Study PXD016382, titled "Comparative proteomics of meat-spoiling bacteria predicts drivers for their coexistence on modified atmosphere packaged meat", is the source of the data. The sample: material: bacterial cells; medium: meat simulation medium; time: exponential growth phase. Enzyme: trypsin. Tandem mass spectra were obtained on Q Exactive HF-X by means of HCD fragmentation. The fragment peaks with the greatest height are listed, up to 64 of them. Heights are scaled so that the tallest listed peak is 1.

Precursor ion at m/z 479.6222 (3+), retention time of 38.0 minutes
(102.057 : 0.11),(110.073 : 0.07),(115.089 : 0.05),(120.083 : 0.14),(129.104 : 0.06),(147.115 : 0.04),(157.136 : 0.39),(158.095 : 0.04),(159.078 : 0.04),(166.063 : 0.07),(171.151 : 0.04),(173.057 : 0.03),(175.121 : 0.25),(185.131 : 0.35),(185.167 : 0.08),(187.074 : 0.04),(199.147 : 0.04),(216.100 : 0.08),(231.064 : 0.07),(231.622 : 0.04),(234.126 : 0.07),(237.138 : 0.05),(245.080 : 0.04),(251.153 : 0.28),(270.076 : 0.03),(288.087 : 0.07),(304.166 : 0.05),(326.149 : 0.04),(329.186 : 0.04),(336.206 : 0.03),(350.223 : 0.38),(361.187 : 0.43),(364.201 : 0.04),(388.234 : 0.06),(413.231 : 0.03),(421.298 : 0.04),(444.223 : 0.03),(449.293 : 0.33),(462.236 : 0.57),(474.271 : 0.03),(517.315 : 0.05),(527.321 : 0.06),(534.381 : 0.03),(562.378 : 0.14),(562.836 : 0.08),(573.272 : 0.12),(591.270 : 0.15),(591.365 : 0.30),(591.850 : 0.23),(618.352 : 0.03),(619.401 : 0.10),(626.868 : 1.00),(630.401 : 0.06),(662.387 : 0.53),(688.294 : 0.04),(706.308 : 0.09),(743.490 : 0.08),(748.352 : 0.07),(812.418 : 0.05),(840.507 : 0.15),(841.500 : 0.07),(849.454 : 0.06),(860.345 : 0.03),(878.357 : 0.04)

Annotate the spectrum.
175.121 y1 +R, 388.234 y3 +VN, 840.507 y7, 527.321 y9²⁺ +GR, 562.836 y10²⁺ +A, 626.868 y12²⁺ +AG, 662.387 y13²⁺ +A, 185.131 b2 +LA, 158.095 y1-NH3, 618.352 y12-NH3²⁺, 157.136 a2, 102.057 immonium E

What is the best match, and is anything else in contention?
LAAGAGRPIIEVNR - confident, 99%
Likely co-fragmented peptide: IHVVLGNDETGER/3 at m/z 480.25, with 251.153 b2, 304.166 y2, 350.223 b3, 361.187 y3, 449.293 b4, 462.236 y4, 562.378 b5, 619.401 b6, 706.308 y6